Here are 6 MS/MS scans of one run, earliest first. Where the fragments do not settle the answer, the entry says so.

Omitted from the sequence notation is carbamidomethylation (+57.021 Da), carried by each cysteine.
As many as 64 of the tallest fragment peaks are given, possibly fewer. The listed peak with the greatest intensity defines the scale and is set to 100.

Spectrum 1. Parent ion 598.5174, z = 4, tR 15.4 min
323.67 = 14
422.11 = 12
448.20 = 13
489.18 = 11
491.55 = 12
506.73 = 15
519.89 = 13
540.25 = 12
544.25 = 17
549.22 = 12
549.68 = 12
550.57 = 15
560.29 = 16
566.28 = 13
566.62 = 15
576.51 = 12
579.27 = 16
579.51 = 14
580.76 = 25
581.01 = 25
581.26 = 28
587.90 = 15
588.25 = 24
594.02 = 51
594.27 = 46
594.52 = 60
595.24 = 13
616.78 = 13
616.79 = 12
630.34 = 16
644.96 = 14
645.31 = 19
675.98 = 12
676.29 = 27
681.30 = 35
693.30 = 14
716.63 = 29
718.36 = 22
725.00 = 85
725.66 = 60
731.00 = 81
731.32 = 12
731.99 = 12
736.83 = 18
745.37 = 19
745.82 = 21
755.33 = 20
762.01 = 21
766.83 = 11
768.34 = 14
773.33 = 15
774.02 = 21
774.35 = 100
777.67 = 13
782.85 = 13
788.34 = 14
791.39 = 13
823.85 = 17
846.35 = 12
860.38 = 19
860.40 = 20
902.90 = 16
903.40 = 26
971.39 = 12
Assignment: no confident match

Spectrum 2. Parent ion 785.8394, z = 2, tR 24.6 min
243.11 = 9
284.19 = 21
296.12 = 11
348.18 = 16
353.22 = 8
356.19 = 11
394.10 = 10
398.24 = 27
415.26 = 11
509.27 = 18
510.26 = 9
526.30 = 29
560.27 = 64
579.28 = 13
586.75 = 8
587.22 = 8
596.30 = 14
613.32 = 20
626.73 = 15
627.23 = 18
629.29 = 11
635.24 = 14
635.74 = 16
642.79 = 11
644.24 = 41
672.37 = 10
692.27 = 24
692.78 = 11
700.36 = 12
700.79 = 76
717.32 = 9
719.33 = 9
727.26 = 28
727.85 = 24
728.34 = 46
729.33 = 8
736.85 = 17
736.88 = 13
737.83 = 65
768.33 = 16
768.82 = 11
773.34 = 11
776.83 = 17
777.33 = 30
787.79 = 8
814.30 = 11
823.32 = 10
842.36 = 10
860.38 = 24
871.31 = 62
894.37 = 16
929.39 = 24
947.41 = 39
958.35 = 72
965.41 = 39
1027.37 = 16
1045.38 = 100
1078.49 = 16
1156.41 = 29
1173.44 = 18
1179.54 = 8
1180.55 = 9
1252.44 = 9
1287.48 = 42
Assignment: no peptide assigned

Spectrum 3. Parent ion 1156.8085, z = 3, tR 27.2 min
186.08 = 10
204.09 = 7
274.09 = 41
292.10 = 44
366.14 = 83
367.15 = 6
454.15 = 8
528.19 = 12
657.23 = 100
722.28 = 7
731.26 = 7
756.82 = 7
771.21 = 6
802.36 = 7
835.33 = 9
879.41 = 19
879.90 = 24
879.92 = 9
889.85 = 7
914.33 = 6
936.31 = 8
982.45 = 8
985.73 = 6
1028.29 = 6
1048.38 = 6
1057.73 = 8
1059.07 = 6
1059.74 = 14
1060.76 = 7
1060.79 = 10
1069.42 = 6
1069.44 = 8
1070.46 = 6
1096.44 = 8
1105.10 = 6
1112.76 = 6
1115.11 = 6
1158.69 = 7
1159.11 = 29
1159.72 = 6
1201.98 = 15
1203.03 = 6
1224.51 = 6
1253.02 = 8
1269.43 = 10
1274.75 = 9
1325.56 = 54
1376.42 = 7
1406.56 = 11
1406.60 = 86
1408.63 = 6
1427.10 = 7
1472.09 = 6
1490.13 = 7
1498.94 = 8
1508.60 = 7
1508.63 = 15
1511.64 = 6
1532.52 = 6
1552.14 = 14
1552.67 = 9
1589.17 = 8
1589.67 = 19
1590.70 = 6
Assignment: unknown

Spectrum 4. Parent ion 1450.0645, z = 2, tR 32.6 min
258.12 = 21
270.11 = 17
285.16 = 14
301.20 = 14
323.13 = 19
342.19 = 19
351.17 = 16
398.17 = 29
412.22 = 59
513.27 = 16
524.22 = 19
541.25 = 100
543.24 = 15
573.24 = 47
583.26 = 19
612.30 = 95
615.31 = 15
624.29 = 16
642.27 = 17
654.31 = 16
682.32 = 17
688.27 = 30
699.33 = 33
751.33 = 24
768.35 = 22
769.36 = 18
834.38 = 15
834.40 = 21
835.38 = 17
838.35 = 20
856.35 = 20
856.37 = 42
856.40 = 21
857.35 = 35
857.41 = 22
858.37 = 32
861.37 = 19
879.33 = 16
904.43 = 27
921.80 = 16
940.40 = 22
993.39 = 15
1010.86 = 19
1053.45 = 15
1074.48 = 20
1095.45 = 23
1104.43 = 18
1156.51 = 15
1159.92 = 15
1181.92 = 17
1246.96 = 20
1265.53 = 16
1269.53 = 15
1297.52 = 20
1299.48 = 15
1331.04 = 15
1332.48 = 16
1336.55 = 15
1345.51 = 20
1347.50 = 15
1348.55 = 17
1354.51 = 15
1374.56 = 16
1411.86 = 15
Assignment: no confident match

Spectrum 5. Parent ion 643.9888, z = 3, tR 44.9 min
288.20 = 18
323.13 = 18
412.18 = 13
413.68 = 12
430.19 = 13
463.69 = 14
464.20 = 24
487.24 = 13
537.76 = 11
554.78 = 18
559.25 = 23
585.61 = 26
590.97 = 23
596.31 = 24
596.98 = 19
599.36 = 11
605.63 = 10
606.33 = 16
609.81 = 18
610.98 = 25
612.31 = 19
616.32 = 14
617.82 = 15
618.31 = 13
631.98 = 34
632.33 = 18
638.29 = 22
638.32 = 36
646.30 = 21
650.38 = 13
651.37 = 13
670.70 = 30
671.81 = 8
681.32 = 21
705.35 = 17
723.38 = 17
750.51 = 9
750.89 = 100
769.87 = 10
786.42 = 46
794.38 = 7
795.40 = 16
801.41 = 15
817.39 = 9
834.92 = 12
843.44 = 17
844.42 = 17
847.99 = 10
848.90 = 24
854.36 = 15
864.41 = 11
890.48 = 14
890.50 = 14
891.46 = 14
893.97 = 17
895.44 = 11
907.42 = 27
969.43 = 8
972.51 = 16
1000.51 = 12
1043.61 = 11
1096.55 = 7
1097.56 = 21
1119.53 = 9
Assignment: [+42.0106]-TTNAGPLHPYWPQHLR
Match probability: 40%
Could also be: none
Identified fragments: [(288.20, "y2"), (412.18, "b4-H2O"), (430.19, "b4"), (596.31, "y15+++"), (638.32, "p-NH3+++"), (650.38, "y5"), (750.89, "y12++"), (786.42, "y13++"), (817.39, "b8-NH3"), (834.92, "y14-NH3++"), (843.44, "y14++"), (893.97, "y15++")]

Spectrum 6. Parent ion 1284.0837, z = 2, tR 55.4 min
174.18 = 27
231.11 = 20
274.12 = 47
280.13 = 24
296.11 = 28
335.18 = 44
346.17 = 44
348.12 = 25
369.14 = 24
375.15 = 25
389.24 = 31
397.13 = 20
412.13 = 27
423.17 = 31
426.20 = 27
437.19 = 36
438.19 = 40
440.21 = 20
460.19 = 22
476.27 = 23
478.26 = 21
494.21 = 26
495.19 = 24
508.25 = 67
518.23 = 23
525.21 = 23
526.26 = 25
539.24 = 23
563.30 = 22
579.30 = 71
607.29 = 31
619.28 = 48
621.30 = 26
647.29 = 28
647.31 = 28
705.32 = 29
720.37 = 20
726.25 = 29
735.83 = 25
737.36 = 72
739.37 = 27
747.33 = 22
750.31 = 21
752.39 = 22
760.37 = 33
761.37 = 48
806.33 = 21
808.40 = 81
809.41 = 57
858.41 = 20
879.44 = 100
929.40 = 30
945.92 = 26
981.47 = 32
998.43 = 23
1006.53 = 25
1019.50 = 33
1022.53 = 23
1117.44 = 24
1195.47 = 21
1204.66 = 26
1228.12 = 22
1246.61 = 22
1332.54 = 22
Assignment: unknown
Part of the spectrum fits: LCYVALDFEQEM[+15.9949]ATAASSSSLEK (2+, m/z 1283.60): y3 389.24, b3 437.19, y5 563.30, b5 607.29, b6 720.37, y7 737.36, y9 879.44

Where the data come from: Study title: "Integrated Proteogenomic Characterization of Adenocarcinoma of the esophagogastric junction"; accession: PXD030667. This one is from Homo sapiens. The enzyme used for digestion was trypsin. MS instrument: autoflex.